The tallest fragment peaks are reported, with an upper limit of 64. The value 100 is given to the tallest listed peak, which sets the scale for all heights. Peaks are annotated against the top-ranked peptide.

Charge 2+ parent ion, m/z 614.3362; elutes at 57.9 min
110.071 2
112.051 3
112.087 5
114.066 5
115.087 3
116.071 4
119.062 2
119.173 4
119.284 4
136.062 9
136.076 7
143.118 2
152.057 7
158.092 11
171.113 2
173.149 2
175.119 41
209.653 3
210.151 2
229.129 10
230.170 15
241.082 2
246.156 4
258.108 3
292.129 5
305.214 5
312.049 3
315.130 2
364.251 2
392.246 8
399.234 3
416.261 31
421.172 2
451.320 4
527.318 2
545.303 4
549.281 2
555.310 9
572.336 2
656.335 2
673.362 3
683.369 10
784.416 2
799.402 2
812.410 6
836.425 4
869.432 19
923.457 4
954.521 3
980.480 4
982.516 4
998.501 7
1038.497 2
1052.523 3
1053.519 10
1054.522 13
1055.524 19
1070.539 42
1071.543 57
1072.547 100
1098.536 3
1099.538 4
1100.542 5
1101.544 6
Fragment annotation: 175.119 [y1]; 416.261 [y4]; 869.432 [b5]; 158.092 [y1-NH3]; 229.129 [y2-NH3]; 683.369 [b3]; 555.310 [b2]; 392.246 [b1]; 136.076 [imm. Y]; 812.410 [b4]; 305.214 [whole tag]; 112.087 [imm. R-NH3]; 246.156 [y2]; 836.425 [y7]; 982.516 [b6]; 545.303 [y5]; 399.234 [y4-NH3]; 954.521 [a6]; 673.362 [y6]; 315.130 [internal QEG]; 656.335 [y6-NH3]; 421.172 [internal YQE]; 527.318 [a2]; 364.251 [a1]; 784.416 [a4]
Assignment: (+304.21)-SYQEGLAR - confident
Formula: C47[13C]7H87N13[15N]2O17; Calculated mass: 1226.6580 Da; Precursor mass error: -0.1 ppm; Cleavages seen: 7 of 7; Protein match: Protein AAR2 homolog (AAR2, Q9Y312); Precursor neutral mass: 1226.658 Da; Stretches of unproven order: none

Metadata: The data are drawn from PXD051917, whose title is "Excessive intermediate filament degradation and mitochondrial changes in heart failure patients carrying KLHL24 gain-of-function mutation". organism=Homo sapiens. The proteins were cleaved with trypsin. The fragmentation method was HCD, and the measurements were made on Orbitrap Exploris 480.